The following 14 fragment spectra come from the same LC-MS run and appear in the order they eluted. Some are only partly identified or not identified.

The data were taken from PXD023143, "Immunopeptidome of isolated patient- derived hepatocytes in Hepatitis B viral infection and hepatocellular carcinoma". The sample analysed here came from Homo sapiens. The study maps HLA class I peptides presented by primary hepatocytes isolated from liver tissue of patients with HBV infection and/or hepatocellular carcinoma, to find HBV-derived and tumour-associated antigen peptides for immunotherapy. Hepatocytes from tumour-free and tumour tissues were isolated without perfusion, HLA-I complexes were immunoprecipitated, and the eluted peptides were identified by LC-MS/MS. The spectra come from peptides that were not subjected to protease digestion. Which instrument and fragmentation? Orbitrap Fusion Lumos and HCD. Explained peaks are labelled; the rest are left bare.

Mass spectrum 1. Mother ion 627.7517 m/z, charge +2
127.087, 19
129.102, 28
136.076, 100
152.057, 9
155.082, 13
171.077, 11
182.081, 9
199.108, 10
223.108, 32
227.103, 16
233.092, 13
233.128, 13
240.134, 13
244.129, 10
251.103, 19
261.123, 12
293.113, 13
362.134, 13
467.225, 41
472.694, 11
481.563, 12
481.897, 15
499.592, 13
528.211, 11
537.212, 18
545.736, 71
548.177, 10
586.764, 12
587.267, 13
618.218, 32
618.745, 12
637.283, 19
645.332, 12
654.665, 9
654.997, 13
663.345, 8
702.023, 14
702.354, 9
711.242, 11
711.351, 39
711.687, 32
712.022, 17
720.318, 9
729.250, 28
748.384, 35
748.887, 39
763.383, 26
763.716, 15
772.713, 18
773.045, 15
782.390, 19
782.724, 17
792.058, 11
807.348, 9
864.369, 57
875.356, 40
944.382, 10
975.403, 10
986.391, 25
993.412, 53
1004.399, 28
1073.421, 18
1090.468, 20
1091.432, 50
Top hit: none found

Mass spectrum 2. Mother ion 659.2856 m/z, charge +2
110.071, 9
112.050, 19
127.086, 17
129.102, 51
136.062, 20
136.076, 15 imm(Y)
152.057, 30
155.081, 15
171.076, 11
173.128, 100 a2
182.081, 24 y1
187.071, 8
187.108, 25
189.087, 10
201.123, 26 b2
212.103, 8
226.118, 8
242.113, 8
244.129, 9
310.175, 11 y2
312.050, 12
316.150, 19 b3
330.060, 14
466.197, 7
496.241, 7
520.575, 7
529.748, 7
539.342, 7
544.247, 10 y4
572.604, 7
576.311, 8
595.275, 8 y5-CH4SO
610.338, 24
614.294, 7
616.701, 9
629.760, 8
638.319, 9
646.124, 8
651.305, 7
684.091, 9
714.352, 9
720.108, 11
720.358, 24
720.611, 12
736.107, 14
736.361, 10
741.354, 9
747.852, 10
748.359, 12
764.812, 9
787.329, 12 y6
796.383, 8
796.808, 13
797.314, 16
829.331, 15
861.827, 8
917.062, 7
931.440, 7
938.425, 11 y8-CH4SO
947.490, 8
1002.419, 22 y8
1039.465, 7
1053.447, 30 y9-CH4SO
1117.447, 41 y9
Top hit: SLDSQQDSM[Oxidation]KY, fairly confident

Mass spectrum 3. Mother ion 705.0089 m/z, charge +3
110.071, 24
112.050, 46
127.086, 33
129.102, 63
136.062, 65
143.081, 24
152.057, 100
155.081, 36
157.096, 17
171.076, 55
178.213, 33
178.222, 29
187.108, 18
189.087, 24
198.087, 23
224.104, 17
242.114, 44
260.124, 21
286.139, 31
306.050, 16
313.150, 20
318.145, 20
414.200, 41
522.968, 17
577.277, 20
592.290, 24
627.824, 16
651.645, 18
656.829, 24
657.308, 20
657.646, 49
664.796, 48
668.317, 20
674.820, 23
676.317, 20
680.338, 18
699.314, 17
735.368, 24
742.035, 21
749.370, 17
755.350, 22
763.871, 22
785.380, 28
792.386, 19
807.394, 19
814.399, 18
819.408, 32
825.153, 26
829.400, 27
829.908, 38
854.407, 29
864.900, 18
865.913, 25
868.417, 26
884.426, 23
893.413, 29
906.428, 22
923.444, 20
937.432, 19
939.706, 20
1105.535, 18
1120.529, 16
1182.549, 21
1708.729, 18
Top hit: unassigned

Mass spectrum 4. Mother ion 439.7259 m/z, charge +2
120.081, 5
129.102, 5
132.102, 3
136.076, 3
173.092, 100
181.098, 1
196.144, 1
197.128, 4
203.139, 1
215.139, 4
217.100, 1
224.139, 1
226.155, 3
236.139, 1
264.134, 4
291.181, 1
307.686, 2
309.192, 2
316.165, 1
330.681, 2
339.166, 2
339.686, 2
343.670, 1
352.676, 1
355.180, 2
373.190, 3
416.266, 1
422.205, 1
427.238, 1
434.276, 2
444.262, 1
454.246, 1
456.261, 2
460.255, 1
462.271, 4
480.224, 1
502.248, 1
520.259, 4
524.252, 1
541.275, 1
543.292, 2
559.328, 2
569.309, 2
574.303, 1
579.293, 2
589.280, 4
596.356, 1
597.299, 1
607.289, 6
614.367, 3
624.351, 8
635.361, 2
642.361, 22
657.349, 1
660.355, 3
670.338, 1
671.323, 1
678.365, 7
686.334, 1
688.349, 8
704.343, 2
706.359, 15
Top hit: unidentified

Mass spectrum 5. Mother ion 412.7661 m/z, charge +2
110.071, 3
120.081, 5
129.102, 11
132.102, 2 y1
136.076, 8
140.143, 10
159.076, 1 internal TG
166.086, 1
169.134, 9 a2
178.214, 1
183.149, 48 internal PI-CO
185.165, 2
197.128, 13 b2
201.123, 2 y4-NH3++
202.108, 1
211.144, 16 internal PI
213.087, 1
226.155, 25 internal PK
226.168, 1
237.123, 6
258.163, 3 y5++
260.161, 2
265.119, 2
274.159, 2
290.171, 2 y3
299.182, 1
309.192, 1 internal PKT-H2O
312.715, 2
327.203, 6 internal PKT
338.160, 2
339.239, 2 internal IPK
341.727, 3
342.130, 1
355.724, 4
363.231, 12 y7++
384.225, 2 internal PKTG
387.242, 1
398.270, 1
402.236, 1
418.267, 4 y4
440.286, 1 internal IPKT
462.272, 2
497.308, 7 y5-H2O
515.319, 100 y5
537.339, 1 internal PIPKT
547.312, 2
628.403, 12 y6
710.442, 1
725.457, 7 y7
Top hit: VPIPKTGL, fairly confident

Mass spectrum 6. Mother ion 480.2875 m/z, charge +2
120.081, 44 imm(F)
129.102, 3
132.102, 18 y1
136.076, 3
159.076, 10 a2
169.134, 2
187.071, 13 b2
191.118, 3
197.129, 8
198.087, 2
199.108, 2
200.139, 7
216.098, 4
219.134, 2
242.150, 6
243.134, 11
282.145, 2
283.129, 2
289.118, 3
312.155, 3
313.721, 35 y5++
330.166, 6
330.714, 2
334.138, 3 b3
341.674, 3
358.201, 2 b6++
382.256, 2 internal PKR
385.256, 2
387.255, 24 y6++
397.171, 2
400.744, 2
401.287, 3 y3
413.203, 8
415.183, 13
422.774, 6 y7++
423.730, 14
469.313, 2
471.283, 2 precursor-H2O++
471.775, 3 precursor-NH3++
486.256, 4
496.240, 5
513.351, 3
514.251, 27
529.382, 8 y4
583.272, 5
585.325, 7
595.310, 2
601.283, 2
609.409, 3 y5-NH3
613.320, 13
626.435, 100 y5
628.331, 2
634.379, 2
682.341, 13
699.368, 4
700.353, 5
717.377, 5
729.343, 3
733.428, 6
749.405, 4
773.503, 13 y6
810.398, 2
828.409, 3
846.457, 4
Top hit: DAFPKRIL, fairly confident
Looks chimeric with: IPDSSKISL [z=2] - y2 219.134, b4 413.203, b6 628.331, y6 634.379, y7 749.405, y8 846.457

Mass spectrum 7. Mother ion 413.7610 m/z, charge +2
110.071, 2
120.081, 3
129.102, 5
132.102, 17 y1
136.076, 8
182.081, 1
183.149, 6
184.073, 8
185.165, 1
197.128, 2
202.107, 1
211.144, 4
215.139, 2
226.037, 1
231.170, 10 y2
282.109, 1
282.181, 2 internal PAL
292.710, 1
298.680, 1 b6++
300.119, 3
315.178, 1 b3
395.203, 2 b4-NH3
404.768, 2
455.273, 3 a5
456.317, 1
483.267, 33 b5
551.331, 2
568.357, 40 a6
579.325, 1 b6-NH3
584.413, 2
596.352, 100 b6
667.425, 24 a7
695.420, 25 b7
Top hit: RTGPALVL, fairly confident

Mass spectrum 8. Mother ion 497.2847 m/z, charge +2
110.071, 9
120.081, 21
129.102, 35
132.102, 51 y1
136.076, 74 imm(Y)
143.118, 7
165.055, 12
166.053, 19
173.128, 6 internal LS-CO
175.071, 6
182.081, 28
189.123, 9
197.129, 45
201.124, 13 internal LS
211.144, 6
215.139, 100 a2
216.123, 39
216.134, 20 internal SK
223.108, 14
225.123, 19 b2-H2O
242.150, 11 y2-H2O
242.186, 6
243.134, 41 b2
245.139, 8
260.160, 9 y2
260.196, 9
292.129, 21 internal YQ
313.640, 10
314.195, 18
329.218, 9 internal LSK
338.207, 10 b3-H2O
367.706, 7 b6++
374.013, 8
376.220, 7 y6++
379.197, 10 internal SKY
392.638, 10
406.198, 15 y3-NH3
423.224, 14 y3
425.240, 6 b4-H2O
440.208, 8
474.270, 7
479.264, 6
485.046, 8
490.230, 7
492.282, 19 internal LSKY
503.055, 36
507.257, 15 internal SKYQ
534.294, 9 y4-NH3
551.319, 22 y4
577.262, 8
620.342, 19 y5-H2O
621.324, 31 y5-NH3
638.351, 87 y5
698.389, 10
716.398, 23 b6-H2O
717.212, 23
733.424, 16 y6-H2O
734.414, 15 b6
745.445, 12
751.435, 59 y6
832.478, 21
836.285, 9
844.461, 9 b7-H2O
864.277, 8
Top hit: ELLSKYQL, fairly confident

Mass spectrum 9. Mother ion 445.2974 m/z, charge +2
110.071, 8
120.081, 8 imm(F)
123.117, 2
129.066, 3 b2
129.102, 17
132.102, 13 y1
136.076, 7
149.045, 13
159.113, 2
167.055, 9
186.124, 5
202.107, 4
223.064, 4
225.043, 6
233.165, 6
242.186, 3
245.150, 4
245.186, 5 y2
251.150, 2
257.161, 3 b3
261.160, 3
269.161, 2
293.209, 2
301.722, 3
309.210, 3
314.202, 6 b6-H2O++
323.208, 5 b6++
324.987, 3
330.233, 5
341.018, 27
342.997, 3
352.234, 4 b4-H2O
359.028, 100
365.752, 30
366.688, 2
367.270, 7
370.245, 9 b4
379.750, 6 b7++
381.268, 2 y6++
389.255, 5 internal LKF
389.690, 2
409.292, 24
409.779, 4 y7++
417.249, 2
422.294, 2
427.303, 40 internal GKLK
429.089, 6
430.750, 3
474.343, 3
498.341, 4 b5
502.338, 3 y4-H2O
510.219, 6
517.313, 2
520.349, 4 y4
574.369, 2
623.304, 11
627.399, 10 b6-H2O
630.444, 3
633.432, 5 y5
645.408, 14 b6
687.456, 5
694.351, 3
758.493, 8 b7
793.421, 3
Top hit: AGKLKFII, confident

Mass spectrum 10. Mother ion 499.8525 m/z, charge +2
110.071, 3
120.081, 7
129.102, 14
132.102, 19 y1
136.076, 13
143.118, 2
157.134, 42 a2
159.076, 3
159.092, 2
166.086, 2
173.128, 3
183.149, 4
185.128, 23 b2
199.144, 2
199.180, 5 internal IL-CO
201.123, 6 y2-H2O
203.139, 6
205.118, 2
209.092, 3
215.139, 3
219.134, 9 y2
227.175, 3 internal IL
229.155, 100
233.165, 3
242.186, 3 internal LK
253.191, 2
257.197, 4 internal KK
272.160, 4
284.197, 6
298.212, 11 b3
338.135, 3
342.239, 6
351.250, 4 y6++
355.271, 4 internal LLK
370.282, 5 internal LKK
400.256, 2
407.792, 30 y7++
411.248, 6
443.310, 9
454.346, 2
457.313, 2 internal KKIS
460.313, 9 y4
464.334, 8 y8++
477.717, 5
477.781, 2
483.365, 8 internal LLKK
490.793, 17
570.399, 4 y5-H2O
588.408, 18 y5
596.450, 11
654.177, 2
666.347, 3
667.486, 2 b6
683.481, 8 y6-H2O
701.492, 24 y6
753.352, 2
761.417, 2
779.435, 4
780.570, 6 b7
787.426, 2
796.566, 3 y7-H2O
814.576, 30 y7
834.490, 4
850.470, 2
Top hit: AILLKKISL, confident

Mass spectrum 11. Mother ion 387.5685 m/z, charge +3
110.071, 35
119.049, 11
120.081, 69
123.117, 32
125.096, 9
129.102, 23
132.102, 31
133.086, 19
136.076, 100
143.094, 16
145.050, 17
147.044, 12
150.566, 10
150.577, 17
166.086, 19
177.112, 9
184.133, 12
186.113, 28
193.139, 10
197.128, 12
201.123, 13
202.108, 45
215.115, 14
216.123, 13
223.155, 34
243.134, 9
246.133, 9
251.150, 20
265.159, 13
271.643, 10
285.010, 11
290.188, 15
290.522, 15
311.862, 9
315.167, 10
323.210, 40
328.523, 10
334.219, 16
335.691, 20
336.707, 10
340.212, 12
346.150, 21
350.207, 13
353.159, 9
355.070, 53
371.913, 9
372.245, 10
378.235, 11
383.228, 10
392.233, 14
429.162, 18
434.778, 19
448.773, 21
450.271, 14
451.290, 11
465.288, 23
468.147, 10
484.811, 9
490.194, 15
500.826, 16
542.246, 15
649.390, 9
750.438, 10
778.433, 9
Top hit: no reliable match

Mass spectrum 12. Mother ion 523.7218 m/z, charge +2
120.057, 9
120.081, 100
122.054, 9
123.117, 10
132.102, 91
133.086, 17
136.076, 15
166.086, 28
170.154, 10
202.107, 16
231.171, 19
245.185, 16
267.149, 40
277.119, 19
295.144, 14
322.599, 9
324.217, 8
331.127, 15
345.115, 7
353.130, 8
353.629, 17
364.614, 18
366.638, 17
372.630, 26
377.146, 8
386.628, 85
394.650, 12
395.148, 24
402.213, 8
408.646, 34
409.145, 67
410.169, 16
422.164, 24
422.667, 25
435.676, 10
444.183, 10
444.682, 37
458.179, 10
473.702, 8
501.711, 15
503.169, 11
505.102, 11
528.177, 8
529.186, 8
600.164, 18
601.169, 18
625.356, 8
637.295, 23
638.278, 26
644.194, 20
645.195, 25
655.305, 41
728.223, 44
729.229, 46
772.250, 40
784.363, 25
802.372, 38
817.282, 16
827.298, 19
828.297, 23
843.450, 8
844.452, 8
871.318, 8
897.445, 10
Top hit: unknown

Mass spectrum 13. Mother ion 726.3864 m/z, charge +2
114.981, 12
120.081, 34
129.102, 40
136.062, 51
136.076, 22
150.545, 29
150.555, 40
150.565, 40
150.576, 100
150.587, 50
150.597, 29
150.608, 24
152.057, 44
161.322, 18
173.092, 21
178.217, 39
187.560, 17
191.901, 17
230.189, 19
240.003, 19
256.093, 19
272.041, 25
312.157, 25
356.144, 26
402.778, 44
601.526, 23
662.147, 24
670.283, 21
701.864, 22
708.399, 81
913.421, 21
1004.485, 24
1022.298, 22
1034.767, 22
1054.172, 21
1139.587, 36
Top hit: none found

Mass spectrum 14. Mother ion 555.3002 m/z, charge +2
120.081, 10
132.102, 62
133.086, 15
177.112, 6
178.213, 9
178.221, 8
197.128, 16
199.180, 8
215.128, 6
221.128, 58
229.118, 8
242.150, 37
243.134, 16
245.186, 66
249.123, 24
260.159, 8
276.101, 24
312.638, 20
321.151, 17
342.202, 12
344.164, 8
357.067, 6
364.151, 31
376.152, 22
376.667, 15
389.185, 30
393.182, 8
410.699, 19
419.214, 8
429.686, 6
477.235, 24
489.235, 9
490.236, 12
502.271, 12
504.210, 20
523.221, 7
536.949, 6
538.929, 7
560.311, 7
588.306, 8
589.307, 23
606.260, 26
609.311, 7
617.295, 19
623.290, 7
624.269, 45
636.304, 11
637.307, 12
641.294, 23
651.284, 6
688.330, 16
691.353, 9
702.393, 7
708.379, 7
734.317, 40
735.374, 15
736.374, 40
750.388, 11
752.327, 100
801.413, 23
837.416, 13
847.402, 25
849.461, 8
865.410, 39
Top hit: no peptide assigned